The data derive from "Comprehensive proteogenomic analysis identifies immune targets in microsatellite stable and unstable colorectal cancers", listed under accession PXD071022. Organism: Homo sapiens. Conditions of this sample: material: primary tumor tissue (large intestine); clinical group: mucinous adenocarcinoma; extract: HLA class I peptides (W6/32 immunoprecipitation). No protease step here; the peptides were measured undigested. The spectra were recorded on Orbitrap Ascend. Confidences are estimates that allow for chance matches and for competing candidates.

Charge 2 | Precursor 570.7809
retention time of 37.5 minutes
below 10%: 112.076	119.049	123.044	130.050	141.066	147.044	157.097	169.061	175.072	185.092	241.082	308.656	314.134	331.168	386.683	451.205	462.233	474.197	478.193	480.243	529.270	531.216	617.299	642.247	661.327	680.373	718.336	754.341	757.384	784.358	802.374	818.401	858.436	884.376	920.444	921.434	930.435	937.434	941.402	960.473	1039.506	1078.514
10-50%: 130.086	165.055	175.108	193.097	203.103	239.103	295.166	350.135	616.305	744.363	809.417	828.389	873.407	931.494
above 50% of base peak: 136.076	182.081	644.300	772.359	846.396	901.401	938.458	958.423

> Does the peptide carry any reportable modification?
None.

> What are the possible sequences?
1. TTEERTQLY: confident

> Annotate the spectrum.
938.458 = y7, 182.081 = y1, 846.396 = b7, 136.076 = Imm-Y, 809.417 = y6, 828.389 = b7-H2O, 175.108 = a2, 295.166 = y2, 203.103 = b2, 1039.506 = y8, 680.373 = y5, 921.434 = y7-NH3, 185.092 = b2-H2O, 718.336 = b6, 920.444 = y7-H2O, 818.401 = a7, 480.243 = b8²⁺, 314.134 = b3-H2O
Probable co-eluting peptide: DSDRGLQEGY/2 at m/z 570.25, with 239.103 = y2, 474.197 = b4, 531.216 = b5, 644.300 = b6, 772.359 = b7, 901.401 = b8, 937.434 = y8, 958.423 = b9